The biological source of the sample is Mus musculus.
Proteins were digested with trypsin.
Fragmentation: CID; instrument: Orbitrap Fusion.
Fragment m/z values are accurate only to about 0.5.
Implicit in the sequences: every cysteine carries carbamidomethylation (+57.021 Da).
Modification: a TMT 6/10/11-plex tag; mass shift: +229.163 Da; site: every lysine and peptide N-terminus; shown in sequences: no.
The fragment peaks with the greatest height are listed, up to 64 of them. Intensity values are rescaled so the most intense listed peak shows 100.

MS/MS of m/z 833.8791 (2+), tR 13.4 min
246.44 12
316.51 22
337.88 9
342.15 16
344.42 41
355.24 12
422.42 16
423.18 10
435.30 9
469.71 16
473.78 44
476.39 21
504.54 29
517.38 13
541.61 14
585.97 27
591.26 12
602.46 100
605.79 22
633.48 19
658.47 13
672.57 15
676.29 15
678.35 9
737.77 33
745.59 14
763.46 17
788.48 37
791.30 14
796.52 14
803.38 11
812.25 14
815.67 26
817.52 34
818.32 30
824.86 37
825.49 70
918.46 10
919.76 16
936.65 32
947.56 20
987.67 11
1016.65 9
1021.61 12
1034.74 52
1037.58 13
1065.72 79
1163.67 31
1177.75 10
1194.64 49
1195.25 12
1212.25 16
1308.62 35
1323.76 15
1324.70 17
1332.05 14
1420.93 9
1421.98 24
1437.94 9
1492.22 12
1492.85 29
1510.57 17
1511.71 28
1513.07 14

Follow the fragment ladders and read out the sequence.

With m/z 833.8791 and charge 2+, the precursor has a neutral mass of 1665.744 Da.

Here is the y series, read from the C-terminus and starting from water plus a proton (19.018):
y2 246.44: +227.42 = a gap that could be A + R, or L/I + N, or Q + V
y? 602.46: +356.02 = a gap that this step does not resolve
y? 947.56: +345.10 = a gap that this step does not resolve
y? 1034.74: +87.18 = S
y? 1163.67: +128.93 = E
y? 1323.76: +160.09 = C(+57.02)
Between the last y ion and the whole peptide (MH+): 342.99 = N with the terminal +229.16

b series read N-terminus first; origin at a proton (1.007):
b1 344.42: +343.41 = N with the terminal +229.16
b2 504.54: +160.12 = C(+57.02)
b3 633.48: +128.94 = E
b? 936.65: +303.17 = a gap that could be F + R, or M(+15.99) + R
b? 1065.72: +129.07 = E
b? 1194.64: +128.92 = E
b? 1308.62: +113.98 = N
b? 1421.98: +113.36 = L/I
b? 1492.85: +70.87 = A
Gap between the last b ion and the whole peptide (MH+, less water): 155.89 = R

Given the precursor mass, the b ion at 936.65 and the y ion at 947.56 break bonds that are 216.45 apart: a gap that could be D + T, or E + S

From these steps alone: NCES[gap 216.45]EENLAR. Mass does not tell L from I, so L stands for either.

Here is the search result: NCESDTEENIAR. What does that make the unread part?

216.45 Da is DT, whose residues add up to 216.075.
Calculated mass 1665.747 Da; observed 1665.744 Da.

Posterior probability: 99%
Peak identities:
y2: 246.44
a1: 316.51
b1: 344.42
a2: 476.39
b2: 504.54
y5: 602.46
b3: 633.48
y7-NH3: 815.67
b5-H2O: 817.52
p-H2O++: 824.86
b6-H2O: 918.46
b6: 936.65
y8: 947.56
y9-H2O: 1016.65
y9: 1034.74
b7: 1065.72
y10: 1163.67
b8-NH3: 1177.75
b8: 1194.64
b9: 1308.62
y11: 1323.76
b10: 1421.98
b11: 1492.85